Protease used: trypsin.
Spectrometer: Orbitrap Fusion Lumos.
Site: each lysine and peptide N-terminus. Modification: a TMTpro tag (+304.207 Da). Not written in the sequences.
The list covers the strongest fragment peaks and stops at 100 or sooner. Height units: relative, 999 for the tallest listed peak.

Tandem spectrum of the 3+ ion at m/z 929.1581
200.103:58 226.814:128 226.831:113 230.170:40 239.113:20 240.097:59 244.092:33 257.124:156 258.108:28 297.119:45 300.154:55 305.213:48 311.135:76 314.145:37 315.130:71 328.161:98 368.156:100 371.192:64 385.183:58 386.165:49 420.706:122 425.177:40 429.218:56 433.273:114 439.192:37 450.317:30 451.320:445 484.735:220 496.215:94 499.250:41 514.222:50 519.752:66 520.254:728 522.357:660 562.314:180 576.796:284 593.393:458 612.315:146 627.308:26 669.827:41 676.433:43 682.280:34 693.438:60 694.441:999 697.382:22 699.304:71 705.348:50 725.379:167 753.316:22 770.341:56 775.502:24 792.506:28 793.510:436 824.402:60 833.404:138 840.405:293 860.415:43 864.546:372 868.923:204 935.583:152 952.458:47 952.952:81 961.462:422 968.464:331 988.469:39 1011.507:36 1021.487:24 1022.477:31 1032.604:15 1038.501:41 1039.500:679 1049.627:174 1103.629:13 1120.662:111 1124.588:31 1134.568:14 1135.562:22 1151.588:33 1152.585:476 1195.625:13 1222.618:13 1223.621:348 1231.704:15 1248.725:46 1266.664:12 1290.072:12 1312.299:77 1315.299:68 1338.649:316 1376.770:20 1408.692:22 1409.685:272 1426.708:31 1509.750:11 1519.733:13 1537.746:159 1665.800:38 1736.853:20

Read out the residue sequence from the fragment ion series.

Converting the precursor at m/z 929.1581 (3+) to neutral mass gives 2784.452 Da.

From a start of water plus a proton (19.018), the y ions read from the C-terminal end:
y1 451.320: +432.302 = K(+304.21)
y2 522.357: +71.037 = A
y3 593.393: +71.036 = A
y4 694.441: +101.048 = T
y5 793.510: +99.069 = V
y6 864.546: +71.036 = A
y7 935.583: +71.037 = A
y8 1049.627: +114.044 = N
y9 1120.662: +71.035 = A
y10 1248.725: +128.063 = Q
y11 1376.770: +128.045 = Q
Subtract the last y ion from the whole peptide (MH+): 1408.69 = a gap of unknown composition

b ladder from the N-terminus, baseline proton = 1.007:
b1 433.273: +432.266 = Q with the terminal +304.21
b2 562.314: +129.041 = E
b3 725.379: +163.065 = Y
b4 840.405: +115.026 = D
b5 968.464: +128.059 = Q
b6 1039.500: +71.036 = A
b7 1152.585: +113.085 = L/I
b8 1223.621: +71.036 = A
b9 1338.649: +115.028 = D
b10 1409.685: +71.036 = A
b11 1537.746: +128.061 = Q
b12 1665.800: +128.054 = Q
b13 1736.853: +71.053 = A

The peptide comes out as QEYDQALADAQQANAAVTAAK, calculated mass 2784.454 Da. The steps do not tell L from I, so the letters chosen there are not shown by the ladders.

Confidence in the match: 0.99
Marked peaks: 200.103 internal QA, 244.092 internal DQ, 257.124 internal QQ, 258.108 internal ADA, 300.154 internal LAD, 305.213 intact tag, 314.145 internal QAN, 315.130 internal DQA, 328.161 internal AQQ, 371.192 internal ALAD, 385.183 internal QANA, 386.165 internal ADAQ, 433.273 b1, 451.320 y1, 522.357 y2, 562.314 b2, 593.393 y3, 676.433 y4-H2O, 694.441 y4, 697.382 a3, 725.379 b3, 775.502 y5-H2O, 793.510 y5, 840.405 b4, 864.546 y6, 935.583 y7, 968.464 b5, 1011.507 a6, 1021.487 b6-H2O, 1022.477 b6-NH3, 1032.604 y8-NH3, 1039.500 b6, 1049.627 y8, 1103.629 y9-NH3, 1120.662 y9, 1124.588 a7, 1134.568 b7-H2O, 1135.562 b7-NH3, 1152.585 b7, 1195.625 a8, 1223.621 b8, 1231.704 y10-NH3, 1248.725 y10, 1338.649 b9, 1376.770 y11, 1409.685 b10, 1509.750 a11, 1519.733 b11-H2O, 1537.746 b11, 1665.800 b12, 1736.853 b13